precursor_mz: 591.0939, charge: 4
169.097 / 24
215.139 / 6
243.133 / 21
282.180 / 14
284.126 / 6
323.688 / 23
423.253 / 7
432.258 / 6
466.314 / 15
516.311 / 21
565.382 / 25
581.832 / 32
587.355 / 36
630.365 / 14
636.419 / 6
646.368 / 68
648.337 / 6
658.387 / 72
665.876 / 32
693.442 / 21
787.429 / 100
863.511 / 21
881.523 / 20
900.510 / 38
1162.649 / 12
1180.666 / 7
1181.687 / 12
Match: RPLVVAGTSLADPALIEAAANIAK
Probability: 90%
Mods: none | Formula: C105H181N29O32 | Mass error: +1.6 ppm | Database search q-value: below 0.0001 | Protein: NADH-quinone oxidoreductase subunit G (nuoG, Q88FH2) | Protein's organism: Pseudomonas putida | Measured neutral mass: 2360.346 Da | Order not fixed by the main ion series: R1-V4, T8-S9, L10-D12, P13-L15, A20-K24
Assigned peaks: 516.311 y5 | 587.355 y6 | 658.387 y7 | 787.429 y8 | 900.510 y9 | 1181.687 y12 | 466.314 b4 | 565.382 b5 | 636.419 b6 | 693.442 b7 | 881.523 b9 | 1180.666 b12 | 863.511 b9-H2O | 432.258 b9-H2O²⁺ | 1162.649 b12-H2O | 581.832 b12-H2O²⁺ | 630.365 b13-H2O²⁺ | 665.876 b14-H2O²⁺ | 169.097 PA internal | 215.139 IE-CO internal | 243.133 IE internal | 282.180 PAL internal | 284.126 ADP internal

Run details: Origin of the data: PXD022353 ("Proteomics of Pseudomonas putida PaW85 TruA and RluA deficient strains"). organism=Pseudomonas putida KT2440. Sample details: strain: PaW85 (KT2440 isogenic); material: whole cells; genotype: wild type; medium: M9 glucose + casamino acids; time: mid-log phase. Cleavage enzyme: trypsin. MS used: LTQ Orbitrap XL.